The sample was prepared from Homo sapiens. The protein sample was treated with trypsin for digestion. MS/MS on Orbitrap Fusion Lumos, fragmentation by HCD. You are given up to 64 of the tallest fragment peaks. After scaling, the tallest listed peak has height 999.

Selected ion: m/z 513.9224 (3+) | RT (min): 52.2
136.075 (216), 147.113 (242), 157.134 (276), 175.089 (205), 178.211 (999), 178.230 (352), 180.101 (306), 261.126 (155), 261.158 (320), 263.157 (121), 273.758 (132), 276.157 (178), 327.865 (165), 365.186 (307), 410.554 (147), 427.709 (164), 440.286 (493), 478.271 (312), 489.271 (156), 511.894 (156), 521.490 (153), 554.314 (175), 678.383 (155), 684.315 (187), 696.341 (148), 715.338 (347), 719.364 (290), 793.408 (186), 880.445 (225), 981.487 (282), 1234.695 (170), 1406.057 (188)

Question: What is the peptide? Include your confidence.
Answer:
1. MANK(gg)TSDSLLSMK (prob. 0.99)

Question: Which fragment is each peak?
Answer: 147.113 is y1; 365.186 is y3; 478.271 is y4; 678.383 is y6; 793.408 is y7; 880.445 is y8; 981.487 is y9; 261.126 is y2-NH3; 696.341 is y12-NH3 2+; 175.089 is a2

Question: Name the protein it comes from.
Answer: Fanconi anemia group I protein (FANCI, Q9NVI1), residues 796 to 808.